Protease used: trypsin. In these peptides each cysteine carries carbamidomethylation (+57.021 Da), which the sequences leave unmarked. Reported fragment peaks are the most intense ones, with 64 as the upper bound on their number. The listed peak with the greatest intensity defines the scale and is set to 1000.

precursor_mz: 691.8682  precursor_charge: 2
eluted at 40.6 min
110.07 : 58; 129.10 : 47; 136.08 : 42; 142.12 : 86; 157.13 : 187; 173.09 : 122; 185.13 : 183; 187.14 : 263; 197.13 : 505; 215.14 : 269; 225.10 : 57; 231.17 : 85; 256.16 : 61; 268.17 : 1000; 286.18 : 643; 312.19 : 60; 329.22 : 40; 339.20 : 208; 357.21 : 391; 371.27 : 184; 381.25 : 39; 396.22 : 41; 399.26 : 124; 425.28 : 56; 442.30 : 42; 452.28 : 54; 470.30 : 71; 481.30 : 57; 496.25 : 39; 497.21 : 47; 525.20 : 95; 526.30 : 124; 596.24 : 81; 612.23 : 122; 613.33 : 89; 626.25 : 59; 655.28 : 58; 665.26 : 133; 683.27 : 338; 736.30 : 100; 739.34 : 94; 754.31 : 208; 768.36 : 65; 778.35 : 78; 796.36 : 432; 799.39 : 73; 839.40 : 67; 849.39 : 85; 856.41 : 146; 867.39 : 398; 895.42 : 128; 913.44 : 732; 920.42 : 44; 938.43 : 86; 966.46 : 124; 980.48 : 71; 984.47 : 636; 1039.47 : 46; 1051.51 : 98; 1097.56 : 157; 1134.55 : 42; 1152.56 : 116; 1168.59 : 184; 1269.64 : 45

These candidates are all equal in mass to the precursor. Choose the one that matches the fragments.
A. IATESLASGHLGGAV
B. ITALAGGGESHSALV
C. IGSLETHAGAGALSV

Answer: B
Tally of matched b and y ions: 4 for A, 15 for B and 1 for C.

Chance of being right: 99%
Peaks accounted for:
110.07,Imm-H
157.13,internal AL-CO
173.09,internal TA
185.13,internal AL
187.14,a2
197.13,b2-H2O
215.14,b2
225.10,internal SH
231.17,y2
256.16,internal ALA
268.17,b3-H2O
286.18,b3
357.21,internal TALA
371.27,a4
381.25,b4-H2O
399.26,b4
442.30,a5
452.28,b5-H2O
470.30,b5
526.30,y5
613.33,y6
799.39,y8
856.41,y9
895.42,y10-H2O
913.44,y10
966.46,y11-H2O
984.47,y11
1097.56,y12
1134.55,b13-H2O
1152.56,b13
1168.59,y13
1269.64,y14